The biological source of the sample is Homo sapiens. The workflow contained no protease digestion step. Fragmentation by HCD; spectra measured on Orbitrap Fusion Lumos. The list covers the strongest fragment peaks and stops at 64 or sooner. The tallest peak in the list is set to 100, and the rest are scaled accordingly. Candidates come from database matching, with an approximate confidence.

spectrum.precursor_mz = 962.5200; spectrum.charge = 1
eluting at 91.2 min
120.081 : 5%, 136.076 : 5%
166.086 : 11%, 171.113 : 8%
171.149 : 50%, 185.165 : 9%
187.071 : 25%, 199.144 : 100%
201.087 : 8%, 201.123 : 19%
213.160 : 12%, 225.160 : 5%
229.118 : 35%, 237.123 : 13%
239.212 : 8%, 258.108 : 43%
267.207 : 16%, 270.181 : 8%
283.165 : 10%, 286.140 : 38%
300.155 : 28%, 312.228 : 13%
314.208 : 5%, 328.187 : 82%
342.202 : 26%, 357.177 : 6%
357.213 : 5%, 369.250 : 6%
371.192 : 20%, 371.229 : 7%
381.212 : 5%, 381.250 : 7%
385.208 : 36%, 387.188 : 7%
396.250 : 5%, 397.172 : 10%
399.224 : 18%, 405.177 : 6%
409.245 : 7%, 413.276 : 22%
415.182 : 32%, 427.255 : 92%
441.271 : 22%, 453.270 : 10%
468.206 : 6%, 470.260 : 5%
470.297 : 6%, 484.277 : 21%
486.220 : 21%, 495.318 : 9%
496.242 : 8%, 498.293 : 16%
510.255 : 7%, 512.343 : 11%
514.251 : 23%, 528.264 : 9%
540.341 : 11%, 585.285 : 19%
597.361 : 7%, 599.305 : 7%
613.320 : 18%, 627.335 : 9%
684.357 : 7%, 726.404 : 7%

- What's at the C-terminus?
  The residue is phenylalanine (F).

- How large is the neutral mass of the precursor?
  The calculation (m/z − 1.00728) × 1 returns 961.513 Da.

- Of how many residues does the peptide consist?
  Number of residues: 9.

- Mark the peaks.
  166.09 y_1, 237.12 y_2, 199.14 b_2, 312.23 b_3, 427.26 b_4, 540.34 b_5, 597.36 b_6, 726.40 b_7, 405.18 y_4-H2O, 409.25 b_4-H2O, 171.15 a_2, 512.34 a_5, 258.11 int(GEA), 286.14 int(DLG), 300.16 int(LGE), 328.19 int(VID), 342.20 int(IDL), 371.19 int(LGEA), 399.22 int(IDLG), 415.18 int(DLGE), 441.27 int(VIDL), 120.08 imm F

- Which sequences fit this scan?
  VVIDLGEAF [confident]

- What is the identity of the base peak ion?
  That peak, m/z 199.144, is b_2: the first 2 residues (VV), charge 1+.

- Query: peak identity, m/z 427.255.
  Peak at m/z 427.255, assigned b_4: the first 4 residues (VVID), charge 1+.

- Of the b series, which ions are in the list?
  b2, b3, b4, b5, b6 and b7.